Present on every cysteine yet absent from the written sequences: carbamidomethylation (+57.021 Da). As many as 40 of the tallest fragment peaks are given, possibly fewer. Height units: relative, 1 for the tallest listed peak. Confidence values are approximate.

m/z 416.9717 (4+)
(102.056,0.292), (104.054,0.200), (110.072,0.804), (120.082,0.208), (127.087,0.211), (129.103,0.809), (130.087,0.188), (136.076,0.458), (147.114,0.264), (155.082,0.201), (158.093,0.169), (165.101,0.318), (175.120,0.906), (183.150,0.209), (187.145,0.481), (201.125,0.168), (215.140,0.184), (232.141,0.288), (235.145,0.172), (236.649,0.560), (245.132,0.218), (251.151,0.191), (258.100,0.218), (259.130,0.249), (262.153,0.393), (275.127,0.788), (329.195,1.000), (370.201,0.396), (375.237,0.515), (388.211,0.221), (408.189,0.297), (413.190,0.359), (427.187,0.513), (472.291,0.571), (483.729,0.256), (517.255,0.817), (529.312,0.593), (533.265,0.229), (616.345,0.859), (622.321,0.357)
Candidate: NKDTCPHIVVATPGR, probability 90%
Mass error: +6.8 ppm
Matched intensity: 28%
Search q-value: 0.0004
Organism: Candida albicans
Neutral mass: 1663.858 Da
Residues whose order the peaks leave open: N1-H7, V10-T12
Ions assigned:
- H immonium, 110.07
- y1-NH3, 158.09
- y3 2+, 165.10
- y1, 175.12
- y2, 232.14
- y3, 329.20
- b7 2+, 427.19
- b8 2+, 483.73
- b9 2+, 533.27
Another precursor seems to contribute: HHLEISGPISR, charge 3, m/z 415.90; its peaks: y2 262.15, b2 275.13, y3 375.24, b3 388.21, y4 472.29, b4 517.26, y5 529.31, y6 616.35

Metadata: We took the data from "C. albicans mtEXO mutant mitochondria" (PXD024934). In terms of species, the sample is from Candida albicans. Experimental condition: material: isolated mitochondria; extract: FASP trypsin digest. The proteins were cleaved with trypsin. Precursors were fragmented using HCD; instrument: LTQ Orbitrap Elite.